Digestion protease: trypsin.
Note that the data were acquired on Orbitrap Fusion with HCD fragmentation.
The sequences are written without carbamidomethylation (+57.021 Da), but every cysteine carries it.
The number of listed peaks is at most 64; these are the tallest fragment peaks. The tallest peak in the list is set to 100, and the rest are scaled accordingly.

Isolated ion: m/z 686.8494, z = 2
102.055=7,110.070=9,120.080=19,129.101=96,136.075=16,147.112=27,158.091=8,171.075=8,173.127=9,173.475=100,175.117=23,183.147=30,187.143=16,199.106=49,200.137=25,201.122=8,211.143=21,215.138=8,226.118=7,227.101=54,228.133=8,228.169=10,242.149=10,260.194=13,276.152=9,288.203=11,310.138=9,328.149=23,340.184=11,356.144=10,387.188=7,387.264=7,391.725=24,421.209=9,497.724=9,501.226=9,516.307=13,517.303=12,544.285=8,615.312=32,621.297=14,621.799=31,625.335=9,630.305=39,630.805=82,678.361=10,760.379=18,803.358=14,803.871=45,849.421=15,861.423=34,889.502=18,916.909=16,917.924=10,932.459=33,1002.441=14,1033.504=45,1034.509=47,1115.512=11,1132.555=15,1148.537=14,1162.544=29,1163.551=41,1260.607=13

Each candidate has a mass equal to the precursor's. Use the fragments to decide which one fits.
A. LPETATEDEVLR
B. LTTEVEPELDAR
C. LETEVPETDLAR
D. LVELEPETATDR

Option: A; peptide: LPETATEDEVLR.

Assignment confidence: 99%
Annotation: 102.055 is E immonium | 158.091 is y1-NH3 | 175.117 is y1 | 183.147 is a2 | 211.143 is b2 | 288.203 is y2 | 310.138 is int PET-H2O | 328.149 is int PET | 340.184 is b3 | 387.264 is y3 | 516.307 is y4 | 621.297 is y11-H2O(2+) | 621.799 is y11-NH3(2+) | 630.305 is y11(2+) | 760.379 is y6 | 861.423 is y7 | 932.459 is y8 | 1033.504 is y9 | 1034.509 is y9 isotope | 1162.544 is y10 | 1163.551 is y10 isotope